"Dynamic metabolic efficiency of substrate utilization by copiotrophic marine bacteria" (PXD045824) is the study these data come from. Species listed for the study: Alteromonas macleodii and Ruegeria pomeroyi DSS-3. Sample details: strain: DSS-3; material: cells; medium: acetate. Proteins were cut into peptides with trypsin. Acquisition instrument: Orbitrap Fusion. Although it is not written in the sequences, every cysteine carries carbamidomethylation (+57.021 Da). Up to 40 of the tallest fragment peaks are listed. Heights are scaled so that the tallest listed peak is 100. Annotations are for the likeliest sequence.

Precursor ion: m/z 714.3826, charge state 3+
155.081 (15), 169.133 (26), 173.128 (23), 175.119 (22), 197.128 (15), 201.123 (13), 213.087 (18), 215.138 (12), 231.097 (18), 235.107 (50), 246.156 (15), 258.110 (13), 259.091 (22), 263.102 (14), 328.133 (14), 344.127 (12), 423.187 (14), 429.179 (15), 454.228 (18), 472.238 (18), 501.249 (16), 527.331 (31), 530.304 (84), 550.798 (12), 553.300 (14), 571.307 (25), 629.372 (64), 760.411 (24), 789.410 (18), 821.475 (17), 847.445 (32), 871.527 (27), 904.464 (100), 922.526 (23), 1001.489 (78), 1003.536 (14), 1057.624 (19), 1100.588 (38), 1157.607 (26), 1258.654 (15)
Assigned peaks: y1 +R 175.119; y2 +A 246.156; y5 +GQV 530.304; y6 +V 629.372; y7 +M 760.411; y8 +S 847.445; y9 +G 904.464; y10 +V 1003.536; y11 +P 1100.588; y11^2+ 550.798; y12 +G 1157.607; y13 +T 1258.654; b3 +AGE 258.110; b5 +TL 472.238; b6 +V 571.307; b5-H2O 454.228; b6-H2O 553.300; GP internal 155.081; PV-CO internal 169.133; PV internal 197.128; ET-H2O internal 213.087; TL internal 215.138; ET internal 231.097
Candidate: AGETLVVAAATGPVGSMVGQVAR
Chance of being right: 99%
Elemental formula: C91H157N27O30S | Theoretical neutral mass: 2140.1310 Da | Precursor mass error: -2.4 ppm | Intensity explained: 61% | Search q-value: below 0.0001 | Source protein: NADP-dependent oxidoreductase, L4bD family (SPO3013, Q5LP39) | Neutral mass: 2140.126 Da